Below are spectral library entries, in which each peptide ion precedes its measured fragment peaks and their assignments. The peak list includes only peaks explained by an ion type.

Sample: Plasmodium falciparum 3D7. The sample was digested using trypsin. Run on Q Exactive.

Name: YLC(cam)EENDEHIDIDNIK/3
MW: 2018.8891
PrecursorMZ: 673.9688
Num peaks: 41
147.113 28 y1
200.139 16 internal-NI-CO
202.082 3 internal-ND-CO
228.134 7 internal-NI
230.077 8 internal-ND
241.082 4 internal-EE-H2O
246.127 3 internal-LC(cam)-CO
249.098 5 internal-EH-H2O
249.160 100 a2
259.093 4 internal-EE
260.197 12 y2
262.085 21 internal-C(cam)E-CO
267.108 7 internal-EH
272.070 3 internal-C(cam)E-H2O
274.122 5 internal-LC(cam)
277.155 16 b2
290.080 24 internal-C(cam)E
343.161 6 internal-IDN
357.213 5 y3-NH3
359.120 3 internal-END
366.178 4 internal-HID
374.240 17 y3
419.123 13 internal-C(cam)EE
437.185 5 b3
458.189 5 internal-DIDN
489.267 14 y4
495.220 4 internal-DEHI
496.179 3 internal-NDEH
602.350 16 y5
717.377 26 y6
830.461 16 y7
967.521 18 y8
1096.565 7 y9
1211.597 5 y10
1325.633 6 y11
1436.668 6 y12-H2O
1454.672 9 y12
1565.708 4 y13-H2O
1583.713 5 y13
1726.721 5 y14-NH3
1743.743 9 y14
Estimated confidence: 99%

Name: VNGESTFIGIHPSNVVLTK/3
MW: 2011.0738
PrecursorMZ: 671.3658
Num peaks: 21
147.113 93 y1
186.123 19 a2
197.092 38 b2-NH3
214.118 47 b2
230.150 21 y2-H2O
248.160 59 y2
271.140 25 b3
299.135 13 internal-PSN
301.114 21 internal-NGE
308.172 16 internal-GIH
361.244 39 y3
398.203 21 internal-PSNV
460.312 16 y4
610.354 12 internal-PSNVVL
760.459 14 y7
857.507 100 y8
976.558 12 y9-H2O
994.566 40 y9
1164.673 59 y11
1277.758 35 y12
1424.823 12 y13
Estimated confidence: 99%

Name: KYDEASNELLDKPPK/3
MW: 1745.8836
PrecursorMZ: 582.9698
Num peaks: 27
129.103 100 y1-H2O
130.087 22 y1-NH3
136.076 57 Y immonium
147.113 28 y1
171.113 5 y3²⁺
226.156 7 y2-H2O
244.166 22 y2
292.165 2 b2
316.114 3 internal-DEA
323.208 8 y3-H2O
331.126 3 internal-SNE
341.219 83 y3
407.194 5 b3
469.315 16 y4
518.226 2 b4-H2O
536.237 5 b4
579.282 2 a5
607.272 3 b5
676.297 2 b6-H2O
694.308 6 b6
697.426 15 y6
791.321 3 b7-NH3
808.349 8 b7
810.509 6 y7
920.370 3 b8-NH3
937.392 14 b8
1050.473 2 b9
Estimated confidence: 99%

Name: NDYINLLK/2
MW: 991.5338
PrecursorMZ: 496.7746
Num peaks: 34
84.081 19 K-NH3 immonium
86.097 100 L/I immonium
87.056 16 a1
88.040 18 D immonium
101.108 1 K immonium
129.102 22 y1-H2O
130.086 11 y1-NH3
136.076 29 Y immonium
147.113 18 y1
199.181 12 internal-LL-CO
200.139 4 internal-IN-CO
202.082 8 a2
212.066 1 b2-H2O
227.175 4 internal-LL
228.134 10 internal-IN
230.077 9 b2
242.186 2 y2-H2O
244.166 1 y4²⁺
251.103 3 internal-DY-CO
260.197 7 y2
279.098 1 internal-DY
341.218 8 internal-INL
373.281 3 y3
376.114 1 b3-NH3
391.198 6 internal-YIN
393.140 3 b3
470.298 2 y4-NH3
487.324 8 y4
504.282 2 internal-YINL
506.225 1 b4
600.408 9 y5
715.337 2 b6-H2O
763.472 4 y6
878.499 1 y7
Estimated confidence: 99%

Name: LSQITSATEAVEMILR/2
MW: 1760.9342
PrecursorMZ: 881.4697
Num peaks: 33
171.113 5 internal-AV
173.129 11 a2
175.119 23 y1
183.113 14 b2-H2O
187.145 7 internal-IT-CO
197.129 17 internal-IT-H2O
198.088 5 internal-SQ-H2O
214.155 14 internal-QI-CO
215.140 33 internal-IT
216.098 31 internal-SQ
242.151 10 internal-QI
261.091 4 internal-EM
288.204 8 y2
311.172 41 b3-H2O
329.183 39 b3
401.288 5 y3
414.271 8 a4
430.231 8 internal-SQIT
442.268 7 b4
532.328 16 y4
543.317 5 b5
661.371 14 y5
760.441 10 y6
831.477 27 y7
960.521 22 y8
1061.569 48 y9
1114.593 4 y10-H2O
1132.607 29 y10
1201.629 4 y11-H2O
1219.638 63 y11
1302.672 8 y12-H2O
1320.686 100 y12
1433.769 30 y13
Estimated confidence: 99%

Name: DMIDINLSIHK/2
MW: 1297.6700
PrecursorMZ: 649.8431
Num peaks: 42
110.072 32 H immonium
129.103 21 y1-H2O
130.086 10 y1-NH3
147.113 12 y1
173.129 3 internal-LS-CO
183.113 5 internal-LS-H2O
200.140 4 internal-IN-CO
201.124 17 internal-LS
217.137 5 internal-MI-CO
219.080 100 a2
223.156 2 internal-IH-CO
228.135 10 internal-IN
229.065 5 b2-H2O
245.131 2 internal-MI
247.075 69 b2
251.150 6 internal-IH
266.161 22 y2-H2O
284.172 42 y2
297.156 5 internal-NLS-H2O
315.167 1 internal-NLS
320.172 2 internal-SIH-H2O
338.183 6 internal-SIH
341.218 2 internal-INL
342.149 2 b3-H2O
343.162 8 internal-DIN
360.159 8 b3
397.257 7 y3
412.754 2 y7²⁺
428.251 2 internal-INLS
451.266 2 internal-LSIH
456.246 6 internal-IDIN
466.280 2 y4-H2O
475.187 11 b4
484.289 14 y4
583.321 2 y10-H2O²⁺
597.374 7 y5
694.389 3 y6-NH3
711.416 23 y6
824.500 16 y7
921.516 4 y8-H2O
939.528 38 y8
1052.612 16 y9
Estimated confidence: 99%